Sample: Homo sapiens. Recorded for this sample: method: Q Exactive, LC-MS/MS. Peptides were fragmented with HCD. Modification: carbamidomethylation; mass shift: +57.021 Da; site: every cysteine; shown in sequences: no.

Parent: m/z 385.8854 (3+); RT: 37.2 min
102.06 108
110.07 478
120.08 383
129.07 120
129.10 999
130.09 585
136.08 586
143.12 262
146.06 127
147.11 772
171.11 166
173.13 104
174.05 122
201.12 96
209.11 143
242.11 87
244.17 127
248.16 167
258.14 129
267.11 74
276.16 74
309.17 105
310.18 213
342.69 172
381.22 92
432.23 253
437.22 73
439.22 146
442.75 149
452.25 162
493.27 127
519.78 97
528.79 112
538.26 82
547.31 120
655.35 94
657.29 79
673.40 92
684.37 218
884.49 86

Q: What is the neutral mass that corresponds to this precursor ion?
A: 1154.634 Da = 3 × (m/z − 1.00728).

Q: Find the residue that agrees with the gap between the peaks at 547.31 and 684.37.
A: The match is histidine (H): gap 137.06, residue mass 137.06.

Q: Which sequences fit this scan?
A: VATSIHEAVTK
Assignment confidence: 99%

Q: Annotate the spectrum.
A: y1-H2O (129.10), y1 (147.11), y1-NH3 (130.09), H immonium (110.07), a2 (143.12), y6 (684.37), y6^2 (342.69), y2 (248.16), b2 (171.11), y8^2 (442.75), y9^2 (493.27), a3 (244.17), y5 (547.31), y10^2 (528.79), E immonium (102.06), y10-H2O^2 (519.78), y4-NH3^2 (201.12), y8 (884.49), internal HE (267.11), internal HEAV (437.22)

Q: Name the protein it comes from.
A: Aspartate aminotransferase, cytoplasmic (GOT1, P17174), residues 401 to 411.

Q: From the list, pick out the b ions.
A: b2.

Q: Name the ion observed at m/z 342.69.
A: The identity of the m/z 342.69 peak is y6^2: the last 6 residues (HEAVTK), charge 2+.